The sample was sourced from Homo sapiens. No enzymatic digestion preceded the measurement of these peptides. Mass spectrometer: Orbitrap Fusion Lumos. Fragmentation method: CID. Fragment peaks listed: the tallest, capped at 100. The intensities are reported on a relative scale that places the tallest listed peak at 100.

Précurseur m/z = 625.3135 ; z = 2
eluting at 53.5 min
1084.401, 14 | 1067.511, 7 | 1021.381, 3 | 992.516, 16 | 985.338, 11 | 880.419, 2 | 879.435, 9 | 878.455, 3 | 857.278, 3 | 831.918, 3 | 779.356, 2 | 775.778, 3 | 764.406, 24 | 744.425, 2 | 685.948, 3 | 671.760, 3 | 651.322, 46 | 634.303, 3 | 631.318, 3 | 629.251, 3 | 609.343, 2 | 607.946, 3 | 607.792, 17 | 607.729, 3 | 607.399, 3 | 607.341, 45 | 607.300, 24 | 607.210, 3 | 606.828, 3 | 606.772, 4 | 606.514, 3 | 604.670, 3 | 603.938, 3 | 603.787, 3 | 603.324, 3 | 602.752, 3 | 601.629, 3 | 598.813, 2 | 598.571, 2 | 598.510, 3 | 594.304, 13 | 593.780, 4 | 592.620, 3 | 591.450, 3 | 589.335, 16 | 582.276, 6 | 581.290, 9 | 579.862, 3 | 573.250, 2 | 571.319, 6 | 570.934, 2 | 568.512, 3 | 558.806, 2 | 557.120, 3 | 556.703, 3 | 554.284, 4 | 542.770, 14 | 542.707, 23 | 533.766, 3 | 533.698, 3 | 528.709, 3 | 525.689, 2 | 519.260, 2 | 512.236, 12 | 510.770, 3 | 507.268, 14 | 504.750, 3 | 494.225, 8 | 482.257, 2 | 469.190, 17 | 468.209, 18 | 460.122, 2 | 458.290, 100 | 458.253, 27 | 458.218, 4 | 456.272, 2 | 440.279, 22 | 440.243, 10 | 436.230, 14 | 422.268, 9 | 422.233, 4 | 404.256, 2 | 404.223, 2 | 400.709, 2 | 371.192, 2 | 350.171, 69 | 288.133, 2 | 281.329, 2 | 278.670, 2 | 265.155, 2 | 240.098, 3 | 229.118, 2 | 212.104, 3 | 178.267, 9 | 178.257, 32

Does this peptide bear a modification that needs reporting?
No, there is none to report.

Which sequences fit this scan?
1) QELDLGSAGGRF - 99%

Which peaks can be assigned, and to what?
y4+ (436.230), y5+ (507.268), y6+ (594.304), y7+ (651.322), y8+ (764.406), y9+ (879.435), y10+ (992.516), b3+ (371.192), b11++ (542.770), b2-H2O+ (240.098), b4-H2O+ (468.209), b4-NH3+ (469.190), b5-H2O+ (581.290), b5-NH3+ (582.276), b11-NH3+ (1067.511), b11-H2O++ (533.766)

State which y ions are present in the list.
y4, y5, y6, y7, y8, y9 and y10.

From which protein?
Probable RNA-binding protein 23 (RBM23, Q86U06), residues 356 to 367.